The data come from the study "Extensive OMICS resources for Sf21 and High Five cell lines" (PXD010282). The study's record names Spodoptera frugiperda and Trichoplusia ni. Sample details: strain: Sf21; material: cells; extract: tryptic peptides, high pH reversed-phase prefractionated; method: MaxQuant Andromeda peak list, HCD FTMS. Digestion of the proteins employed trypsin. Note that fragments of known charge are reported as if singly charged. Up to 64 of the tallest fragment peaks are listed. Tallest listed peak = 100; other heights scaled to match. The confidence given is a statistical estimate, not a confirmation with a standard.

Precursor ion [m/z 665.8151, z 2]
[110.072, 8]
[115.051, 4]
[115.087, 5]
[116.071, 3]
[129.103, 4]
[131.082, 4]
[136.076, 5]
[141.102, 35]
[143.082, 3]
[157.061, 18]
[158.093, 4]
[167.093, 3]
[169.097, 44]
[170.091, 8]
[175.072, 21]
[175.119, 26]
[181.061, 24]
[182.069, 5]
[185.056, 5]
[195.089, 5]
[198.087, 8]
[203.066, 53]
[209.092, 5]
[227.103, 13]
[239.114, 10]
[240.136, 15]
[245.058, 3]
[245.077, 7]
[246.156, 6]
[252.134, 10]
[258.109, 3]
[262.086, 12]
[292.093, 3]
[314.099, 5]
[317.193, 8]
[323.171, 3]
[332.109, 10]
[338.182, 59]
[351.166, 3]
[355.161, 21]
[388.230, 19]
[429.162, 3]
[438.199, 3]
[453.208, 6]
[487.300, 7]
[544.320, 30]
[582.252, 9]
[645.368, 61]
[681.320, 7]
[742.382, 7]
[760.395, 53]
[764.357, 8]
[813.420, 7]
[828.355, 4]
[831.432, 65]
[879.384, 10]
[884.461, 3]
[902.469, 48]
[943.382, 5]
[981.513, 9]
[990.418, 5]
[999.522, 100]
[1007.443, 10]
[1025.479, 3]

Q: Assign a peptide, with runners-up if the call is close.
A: SDEPAADTGVAAAR
ID confidence: confident, 99%
Also possible: none

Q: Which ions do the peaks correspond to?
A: 115.087 int AA-CO; 141.102 int PA-CO; 143.082 int AA; 158.093 y1-NH3; 169.097 int PA; 175.072 a2; 175.119 y1; 185.056 b2-H2O; 203.066 b2; 209.092 int EP-H2O; 227.103 int EP; 240.136 int PAA; 245.077 int DE; 246.156 y2; 258.109 int AAD; 314.099 b3-H2O; 317.193 y3; 332.109 b3; 355.161 int PAAD; 388.230 y4; 429.162 b4; 487.300 y5; 544.320 y6; 645.368 y7; 742.382 y8-H2O; 760.395 y8; 813.420 y9-H2O; 831.432 y9; 884.461 y10-H2O; 902.469 y10; 981.513 y11-H2O; 999.522 y11

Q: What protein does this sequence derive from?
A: LIM domain and actin-binding protein 1 isoform X2 (LOC118280635, A0A9R0DZF3, Spodoptera frugiperda), residues 507 to 520; the same sequence is also encoded elsewhere (other genes: 1).

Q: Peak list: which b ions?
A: b2, b3 and b4.